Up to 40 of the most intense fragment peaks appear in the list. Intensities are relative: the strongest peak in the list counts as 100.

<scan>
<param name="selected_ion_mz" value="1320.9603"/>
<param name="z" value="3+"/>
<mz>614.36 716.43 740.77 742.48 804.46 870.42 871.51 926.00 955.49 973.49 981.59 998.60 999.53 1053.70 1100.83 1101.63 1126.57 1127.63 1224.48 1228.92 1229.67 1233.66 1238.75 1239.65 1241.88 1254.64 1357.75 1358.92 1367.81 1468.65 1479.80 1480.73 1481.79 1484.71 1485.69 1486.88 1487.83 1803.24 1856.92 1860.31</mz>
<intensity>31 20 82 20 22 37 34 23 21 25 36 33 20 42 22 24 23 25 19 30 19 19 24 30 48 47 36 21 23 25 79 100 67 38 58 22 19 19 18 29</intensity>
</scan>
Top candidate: FQALQQQQ[Deamidated]QQQQNQQQQNQQPQQQQQQQQNPK, less likely; FQALQQQ[Deamidated]QQQQQNQQQQNQQPQQQQQQQQNPK, less likely; FQALQ[Deamidated]QQQQQQQNQQQQNQQPQQQQQQQQNPK, less likely; FQ[Deamidated]ALQQQQQQQQNQQQQNQQPQQQQQQQQNPK, less likely
Positional isomers that this scan does not fully resolve.
Measured neutral mass: 3959.859 Da
Peak assignments for the first candidate: 614.36 [y5], 716.43 [b6], 742.48 [y6], 804.46 [y13++], 870.42 [y7], 955.49 [b8-H2O], 973.49 [b8], 998.60 [y8], 999.53 [y8 M+1], 1053.70 [y17++], 1101.63 [b9], 1126.57 [y9], 1229.67 [b10], 1238.75 [y20++], 1241.88 [b20++], 1254.64 [y10], 1357.75 [b11], 1358.92 [b11 M+1], 1468.65 [b12-NH3], 1479.80 [y12], 1485.69 [b12], 1486.88 [b12 M+1]

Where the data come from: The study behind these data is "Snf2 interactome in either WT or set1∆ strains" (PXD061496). The sample is from Saccharomyces cerevisiae. Recorded for this sample: material: Snf2-GFP affinity purification; extract: GFP nanobody pull-down, in-gel trypsin digest. Protease for the digest: trypsin. Source instrument: Orbitrap Fusion. Low-resolution MS/MS; allow 0.5 m/z on fragment masses.